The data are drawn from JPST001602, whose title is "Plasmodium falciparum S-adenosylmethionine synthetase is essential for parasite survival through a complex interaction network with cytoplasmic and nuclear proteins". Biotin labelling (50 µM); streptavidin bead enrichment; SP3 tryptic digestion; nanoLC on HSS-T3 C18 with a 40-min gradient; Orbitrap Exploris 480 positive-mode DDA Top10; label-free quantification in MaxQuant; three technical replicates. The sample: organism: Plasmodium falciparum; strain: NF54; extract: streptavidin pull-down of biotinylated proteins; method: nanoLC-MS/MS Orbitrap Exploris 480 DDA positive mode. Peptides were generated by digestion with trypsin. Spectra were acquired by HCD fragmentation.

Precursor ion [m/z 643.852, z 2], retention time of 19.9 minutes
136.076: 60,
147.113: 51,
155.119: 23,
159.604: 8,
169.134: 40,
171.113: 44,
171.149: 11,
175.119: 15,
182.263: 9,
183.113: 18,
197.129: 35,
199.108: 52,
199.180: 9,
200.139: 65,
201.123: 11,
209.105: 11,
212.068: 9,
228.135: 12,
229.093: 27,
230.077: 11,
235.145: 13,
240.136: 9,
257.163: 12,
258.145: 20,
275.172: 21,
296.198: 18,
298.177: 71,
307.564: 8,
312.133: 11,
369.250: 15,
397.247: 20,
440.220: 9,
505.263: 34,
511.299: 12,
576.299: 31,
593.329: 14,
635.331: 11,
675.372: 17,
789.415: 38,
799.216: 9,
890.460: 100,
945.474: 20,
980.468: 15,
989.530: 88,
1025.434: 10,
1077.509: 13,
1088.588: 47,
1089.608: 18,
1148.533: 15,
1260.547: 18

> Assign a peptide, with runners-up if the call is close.
TPVVTNVATEQK (confident)

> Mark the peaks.
y1 (147.113); int. PV-CO (169.134); a2 (171.113); int. VT-H2O (183.113); int. PV (197.129); b2 (199.108); int. VT (201.123); y2-H2O (257.163); y2-NH3 (258.145); y2 (275.172); int. PVV (296.198); b3 (298.177); a4 (369.250); b4 (397.247); y4 (505.263); y5 (576.299); y11^2 (593.329); y6 (675.372); y7 (789.415); y8 (890.460); y9 (989.530); y10 (1088.588)